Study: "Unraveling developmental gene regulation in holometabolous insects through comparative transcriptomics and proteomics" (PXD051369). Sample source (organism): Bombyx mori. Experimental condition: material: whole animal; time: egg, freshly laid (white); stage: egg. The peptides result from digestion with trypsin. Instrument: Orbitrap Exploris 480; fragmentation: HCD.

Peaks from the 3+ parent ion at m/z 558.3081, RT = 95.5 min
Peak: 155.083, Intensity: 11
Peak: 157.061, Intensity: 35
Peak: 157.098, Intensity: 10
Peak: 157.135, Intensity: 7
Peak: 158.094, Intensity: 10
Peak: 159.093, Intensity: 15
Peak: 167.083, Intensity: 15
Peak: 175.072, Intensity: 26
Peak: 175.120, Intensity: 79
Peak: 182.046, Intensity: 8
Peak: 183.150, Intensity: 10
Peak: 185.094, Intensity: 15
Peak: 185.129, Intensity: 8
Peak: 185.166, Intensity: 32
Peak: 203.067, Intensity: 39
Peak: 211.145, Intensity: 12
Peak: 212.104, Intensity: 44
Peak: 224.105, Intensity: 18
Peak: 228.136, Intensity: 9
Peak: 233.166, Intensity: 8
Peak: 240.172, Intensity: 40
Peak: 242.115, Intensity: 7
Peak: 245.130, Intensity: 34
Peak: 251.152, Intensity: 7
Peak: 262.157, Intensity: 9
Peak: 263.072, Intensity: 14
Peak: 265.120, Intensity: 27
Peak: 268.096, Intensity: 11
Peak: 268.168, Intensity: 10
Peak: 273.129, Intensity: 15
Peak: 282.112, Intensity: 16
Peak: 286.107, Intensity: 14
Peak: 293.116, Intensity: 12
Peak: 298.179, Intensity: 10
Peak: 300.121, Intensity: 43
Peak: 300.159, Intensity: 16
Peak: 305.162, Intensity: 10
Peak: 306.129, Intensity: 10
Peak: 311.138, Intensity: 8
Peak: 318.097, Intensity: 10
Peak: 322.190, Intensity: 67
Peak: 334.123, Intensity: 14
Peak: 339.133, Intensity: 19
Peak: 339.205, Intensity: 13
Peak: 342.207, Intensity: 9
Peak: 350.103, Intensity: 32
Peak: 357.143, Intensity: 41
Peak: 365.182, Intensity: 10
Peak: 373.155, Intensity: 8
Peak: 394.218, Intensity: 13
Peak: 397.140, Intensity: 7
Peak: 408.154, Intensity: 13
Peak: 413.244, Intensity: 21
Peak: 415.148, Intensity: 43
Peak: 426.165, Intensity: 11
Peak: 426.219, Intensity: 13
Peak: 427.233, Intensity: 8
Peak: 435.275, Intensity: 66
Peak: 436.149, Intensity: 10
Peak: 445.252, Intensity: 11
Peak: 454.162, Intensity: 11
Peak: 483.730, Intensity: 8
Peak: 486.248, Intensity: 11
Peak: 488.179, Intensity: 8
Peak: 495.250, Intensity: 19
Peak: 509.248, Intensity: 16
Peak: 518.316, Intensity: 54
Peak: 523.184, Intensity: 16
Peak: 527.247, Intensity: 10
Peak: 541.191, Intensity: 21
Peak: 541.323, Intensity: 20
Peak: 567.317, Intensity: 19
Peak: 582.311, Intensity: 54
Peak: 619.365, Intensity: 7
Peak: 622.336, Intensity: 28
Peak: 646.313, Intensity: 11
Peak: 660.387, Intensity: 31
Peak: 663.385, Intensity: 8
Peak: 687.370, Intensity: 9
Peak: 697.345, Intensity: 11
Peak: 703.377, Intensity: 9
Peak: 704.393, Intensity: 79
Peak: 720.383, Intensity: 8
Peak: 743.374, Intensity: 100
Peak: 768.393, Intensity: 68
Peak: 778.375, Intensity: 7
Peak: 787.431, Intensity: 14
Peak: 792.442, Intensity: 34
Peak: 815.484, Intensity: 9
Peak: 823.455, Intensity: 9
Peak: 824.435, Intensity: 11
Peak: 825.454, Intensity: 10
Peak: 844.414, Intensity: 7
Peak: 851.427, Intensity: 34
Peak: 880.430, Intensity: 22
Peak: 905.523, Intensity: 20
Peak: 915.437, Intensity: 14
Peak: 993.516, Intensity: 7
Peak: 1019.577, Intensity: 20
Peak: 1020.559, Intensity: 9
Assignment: (cam)-PLAIDLLHPSPASER
P(correct): 90%
Modified residues: carbamidomethylation on the N-terminus; Calculated monoisotopic mass: 1671.8944 Da; Mass error: +4.8 ppm; Intensity explained: 16%; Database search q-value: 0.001; Source protein: 40S ribosomal protein S27 (RpS27, Q5UAL6); Residues: 2-16; Protein's organism: Bombyx mori; Residues whose order the peaks leave open: I4-D5, S10-E14
Assigned peaks: 155.08 -> b1; 158.09 -> y1-NH3; 175.12 -> y1; 240.17 -> a2; 268.17 -> b2; 339.21 -> b3; 567.32 -> b5; 646.31 -> y6; 703.38 -> y13 2+; 743.37 -> y7; 880.43 -> y8; 993.52 -> y9